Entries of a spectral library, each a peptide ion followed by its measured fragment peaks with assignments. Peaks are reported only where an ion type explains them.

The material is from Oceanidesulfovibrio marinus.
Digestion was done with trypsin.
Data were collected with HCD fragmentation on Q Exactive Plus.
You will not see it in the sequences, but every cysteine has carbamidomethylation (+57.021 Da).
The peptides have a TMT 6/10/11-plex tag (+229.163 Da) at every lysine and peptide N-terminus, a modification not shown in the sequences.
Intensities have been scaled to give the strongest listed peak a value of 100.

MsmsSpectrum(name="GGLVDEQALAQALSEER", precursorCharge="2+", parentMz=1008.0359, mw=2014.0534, mz=[158.092,175.119,230.170,287.133,287.191,304.161,344.212,429.301,433.204,457.296,503.209,520.235,528.370,556.365,633.319,671.392,704.356,800.434,832.414,903.452,928.492,999.029,999.528,1016.535,1087.574,1112.613,1183.651,1215.631,1311.711,1344.675,1382.748,1459.700,1495.833,1558.766,1711.900,1840.938], intensity=[4.6,65.0,40.1,6.7,12.6,42.1,13.7,16.1,4.5,35.0,4.6,14.2,4.4,29.4,9.3,100.0,14.4,22.7,9.1,19.0,16.7,25.9,62.3,13.3,14.3,20.8,13.9,14.8,9.7,45.3,8.7,19.4,6.1,11.0,4.7,7.5], ann=["y1-NH3+","y1+","tag ion","y2-NH3+","b1+","y2+","b2+","a3+","y3+","b3+","y4-NH3+","y4+","a4+","b4+","y5+","b5+","y6+","b6+","y7+","y8+","b7+","parent-H2O++","b8+","y9+","y10+","b9+","b10+","y11+","b11+","y12+","b12+","y13+","b13+","y14+","b15+","b16+"])
How sure: 99%

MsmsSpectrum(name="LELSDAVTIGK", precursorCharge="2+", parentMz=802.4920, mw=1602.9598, mz=[230.170,315.259,343.254,376.275,433.297,472.297,546.381,585.379,647.428,672.415,746.496,787.439,793.488,817.534,858.477,932.563,957.549,1019.593,1058.599,1132.683,1153.673,1261.721], intensity=[100.0,14.5,32.0,62.8,48.5,31.2,12.8,17.9,27.7,8.5,8.4,35.5,11.4,24.9,14.3,8.2,15.2,10.9,7.8,7.4,6.7,8.1], ann=["tag ion","a1+","b1+","y1+","y2+","b2+","y3+","b3+","y4+","b4+","y5+","b5+","parent-H2O++","y6+","b6+","y7+","b7+","y8+","b8+","y9+","b9-H2O+","y10+"])
How sure: 99%

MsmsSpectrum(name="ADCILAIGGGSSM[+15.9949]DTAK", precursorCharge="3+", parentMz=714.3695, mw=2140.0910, mz=[228.134,230.170,242.149,299.170,376.275,447.312,548.360,576.264,645.375,663.387,689.348,746.418,802.431,810.421,873.469,897.456,986.554,1043.572,1091.552,1155.549], intensity=[5.6,25.4,6.5,6.4,100.0,49.4,37.4,14.7,5.9,39.5,48.5,7.3,47.3,9.7,78.7,9.6,23.2,8.1,13.4,15.2], ann=["int IGG","tag ion","int AIG","int AIGG","y1+","y2+","y3+","b3+","y4-H2O+","y4+","b4+","y5-CH4SO+","b5+","y5+","b6+","y6+","b7+","b8+","y10-CH4SO+","y10+"])
How sure: 99%

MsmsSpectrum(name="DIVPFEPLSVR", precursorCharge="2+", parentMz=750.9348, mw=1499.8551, mz=[102.055,120.081,158.092,175.119,183.149,187.108,197.128,211.144,230.170,257.160,274.187,280.165,298.176,310.212,344.192,345.196,361.217,374.171,430.286,458.280,529.355,554.329,557.349,571.355,636.391,741.930,801.470,902.516,930.512,944.519,1043.588,1156.671], intensity=[5.0,9.4,8.1,45.7,10.1,3.8,4.1,13.9,46.1,4.9,4.1,6.2,3.8,4.7,9.6,53.3,5.1,7.0,16.3,60.9,12.3,9.3,100.0,58.3,26.9,8.6,6.4,5.4,34.1,77.8,21.8,19.8], ann=["immonium E","immonium F","y1-NH3+","y1+","int PL-CO","int SV","int VP","int PL","tag ion","y2-NH3+","y2+","int PLS-H2O","int PLS","int IVP","y3-NH3+","b1+","y3+","int PFE","a2+","b2+","a3+","y5-NH3+","b3+","y5+","b4-H2O+","parent-H2O++","b5+","a6+","b6+","y8+","y9+","y10+"])
How sure: 99%